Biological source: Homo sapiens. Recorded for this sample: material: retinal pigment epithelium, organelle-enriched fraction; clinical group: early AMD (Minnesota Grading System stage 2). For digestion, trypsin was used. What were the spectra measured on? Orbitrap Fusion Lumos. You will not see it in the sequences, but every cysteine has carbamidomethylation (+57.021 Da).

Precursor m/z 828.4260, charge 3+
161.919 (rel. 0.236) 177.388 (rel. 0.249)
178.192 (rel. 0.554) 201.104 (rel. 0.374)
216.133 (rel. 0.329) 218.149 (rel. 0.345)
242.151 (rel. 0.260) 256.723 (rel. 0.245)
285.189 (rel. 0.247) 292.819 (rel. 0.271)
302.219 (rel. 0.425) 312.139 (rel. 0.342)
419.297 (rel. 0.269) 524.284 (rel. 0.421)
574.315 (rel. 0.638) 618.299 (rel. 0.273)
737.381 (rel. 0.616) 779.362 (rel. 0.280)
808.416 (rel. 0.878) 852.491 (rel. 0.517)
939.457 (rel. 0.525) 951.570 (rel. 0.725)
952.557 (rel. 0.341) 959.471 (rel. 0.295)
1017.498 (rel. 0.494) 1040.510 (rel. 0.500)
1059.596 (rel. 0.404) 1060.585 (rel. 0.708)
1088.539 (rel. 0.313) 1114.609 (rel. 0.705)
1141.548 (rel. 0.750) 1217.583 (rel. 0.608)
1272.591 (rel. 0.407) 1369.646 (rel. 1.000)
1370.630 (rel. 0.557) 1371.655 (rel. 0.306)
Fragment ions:
| m/z | ion |
|---|---|
| 216.133 | b2 |
| 218.149 | y2 |
| 242.151 | int(LQ) |
| 524.284 | int(PLQAN) |
| 574.315 | y5 |
| 737.381 | y6 |
| 808.416 | y7 |
| 852.491 | b8 |
| 939.457 | y8 |
| 951.570 | b9 |
| 1040.510 | y9 |
| 1114.609 | b10 |
| 1141.548 | y10 |
| 1272.591 | y11 |
| 1369.646 | y12 |
Possible identities:
- SKLPLQANVYPMTTMAYIQDAK: 0.99
Chemical formula: C111H179N27O33S2
Error: -1.5 ppm
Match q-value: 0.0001
Protein's organism: Homo sapiens
Precursor neutral mass: 2482.256 Da
Specificity: one end was not made by the enzyme
Residues the ladder does not order: S1-K2, L3-N8, I18-D20, A21-K22